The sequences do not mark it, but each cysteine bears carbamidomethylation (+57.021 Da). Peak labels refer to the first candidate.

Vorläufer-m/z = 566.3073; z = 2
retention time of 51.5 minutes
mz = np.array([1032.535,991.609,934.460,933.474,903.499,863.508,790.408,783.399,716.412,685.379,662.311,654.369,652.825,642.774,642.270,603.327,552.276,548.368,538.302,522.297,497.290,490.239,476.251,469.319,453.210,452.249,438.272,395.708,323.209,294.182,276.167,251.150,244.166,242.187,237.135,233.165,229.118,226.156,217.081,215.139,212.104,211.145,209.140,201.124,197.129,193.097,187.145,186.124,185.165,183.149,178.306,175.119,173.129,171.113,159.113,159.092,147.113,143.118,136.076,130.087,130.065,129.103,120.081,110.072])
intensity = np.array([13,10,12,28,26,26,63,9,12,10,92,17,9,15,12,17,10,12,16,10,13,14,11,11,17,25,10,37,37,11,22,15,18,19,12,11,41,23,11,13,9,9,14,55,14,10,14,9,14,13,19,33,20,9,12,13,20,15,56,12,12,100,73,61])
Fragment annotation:
m/z 175.119: y1+
m/z 276.167: y2+
m/z 476.251: y4+
m/z 662.311: y6+
m/z 790.408: y7+
m/z 395.708: y7++
m/z 903.499: y8+
m/z 452.249: y8++
m/z 229.118: b2+
m/z 201.124: a2+
What it could be:
* DIIKGEAETR: 99%
Molecular formula: C47H82N14O18
Monoisotopic mass: 1130.5932 Da
Cleavages seen: 6 of 9
Source protein: Insulin receptor (INSR, P06213)
Protein positions: 1044-1053
Taxon: Homo sapiens
Measured neutral mass: 1130.600 Da

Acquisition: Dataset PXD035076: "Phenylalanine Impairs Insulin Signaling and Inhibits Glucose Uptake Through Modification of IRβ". Organism: Homo sapiens. Proteins were proteolysed with trypsin. Acquired on Orbitrap Fusion Lumos with HCD.